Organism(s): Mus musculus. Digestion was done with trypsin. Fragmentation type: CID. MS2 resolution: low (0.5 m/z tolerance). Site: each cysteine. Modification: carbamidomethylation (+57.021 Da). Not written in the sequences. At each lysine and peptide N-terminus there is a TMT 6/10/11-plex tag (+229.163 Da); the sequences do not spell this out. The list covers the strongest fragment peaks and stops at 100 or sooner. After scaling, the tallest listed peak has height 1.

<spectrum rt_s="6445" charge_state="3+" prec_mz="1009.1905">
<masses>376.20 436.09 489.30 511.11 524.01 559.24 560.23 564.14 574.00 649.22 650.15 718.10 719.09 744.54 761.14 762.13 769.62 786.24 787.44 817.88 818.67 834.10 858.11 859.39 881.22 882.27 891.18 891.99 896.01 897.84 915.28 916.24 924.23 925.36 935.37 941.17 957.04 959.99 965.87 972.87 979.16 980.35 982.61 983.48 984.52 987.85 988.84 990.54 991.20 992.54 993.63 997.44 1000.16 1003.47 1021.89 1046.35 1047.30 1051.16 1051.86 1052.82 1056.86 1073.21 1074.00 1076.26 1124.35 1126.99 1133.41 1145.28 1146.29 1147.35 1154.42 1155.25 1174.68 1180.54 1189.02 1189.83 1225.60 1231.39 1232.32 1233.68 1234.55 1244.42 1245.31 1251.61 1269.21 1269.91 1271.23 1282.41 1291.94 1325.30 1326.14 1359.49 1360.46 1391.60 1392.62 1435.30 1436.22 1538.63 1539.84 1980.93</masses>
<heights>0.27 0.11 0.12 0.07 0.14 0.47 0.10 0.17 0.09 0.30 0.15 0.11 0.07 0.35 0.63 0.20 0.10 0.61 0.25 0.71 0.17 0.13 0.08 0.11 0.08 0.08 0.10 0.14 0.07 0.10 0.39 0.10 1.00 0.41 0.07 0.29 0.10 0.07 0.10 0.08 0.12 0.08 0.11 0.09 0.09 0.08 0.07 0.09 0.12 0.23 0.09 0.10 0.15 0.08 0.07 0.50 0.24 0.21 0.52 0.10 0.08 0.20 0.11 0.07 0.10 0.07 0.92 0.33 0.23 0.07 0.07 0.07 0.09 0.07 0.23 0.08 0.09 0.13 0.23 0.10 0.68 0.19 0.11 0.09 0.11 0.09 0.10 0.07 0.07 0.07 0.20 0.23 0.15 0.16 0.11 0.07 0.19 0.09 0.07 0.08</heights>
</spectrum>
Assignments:
| m/z | ion |
|---|---|
| 924.23 | b6 |
| 1133.41 | y16 2+ |
| 817.88 | b12 2+ |
| 1234.55 | y18 2+ |
| 761.14 | b5 |
| 786.24 | y4 |
| 1051.86 | y15 2+ |
| 1046.35 | y6 |
| 559.24 | b3 |
| 925.36 | b6 isotope |
| 915.28 | y5 |
| 744.54 | b11 2+ |
| 1145.28 | y7 |
| 649.22 | y3 |
| 376.20 | y1 |
| 787.44 | y4 isotope |
| 1047.30 | y6 isotope |
| 1146.29 | y7 isotope |
| 1189.02 | b18 2+ |
| 1359.49 | b10 |
| 762.13 | b5 isotope |
| 1244.42 | y8 |
| 1391.60 | y9 |
| 650.15 | y3 isotope |
| 1360.46 | b10 isotope |
| 834.10 | y11 2+ |
| 1231.39 | b9 |
| 489.30 | y2 |
| 1392.62 | y9 isotope |
| 1245.31 | y8 isotope |
| 1269.21 | b19 2+ |
| 897.84 | y12 2+ |
| 891.18 | b13 2+ |
| 916.24 | y5 isotope |
| 560.23 | b3 isotope |
| 769.62 | y10 2+ |
| 990.54 | b15 2+ |
| 1538.63 | y10 |
| 1291.94 | y19 2+ |
| 1282.41 | y19-H2O 2+ |
| 511.11 | b7 2+ |
Top candidate: TLDSDYPPLQQFFVVMEHCLK, probability 99%
Molecular formula: C133[13C]8H215N29[15N]2O38S2 | Calculated mass: 3024.5495 Da | Intensity explained: 65% | Backbone bonds with an ion: 17 of 20 | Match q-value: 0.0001 | Protein: RUN and FYVE domain-containing protein 2 (Rufy2, Q8R4C2) | Position in protein: 35-55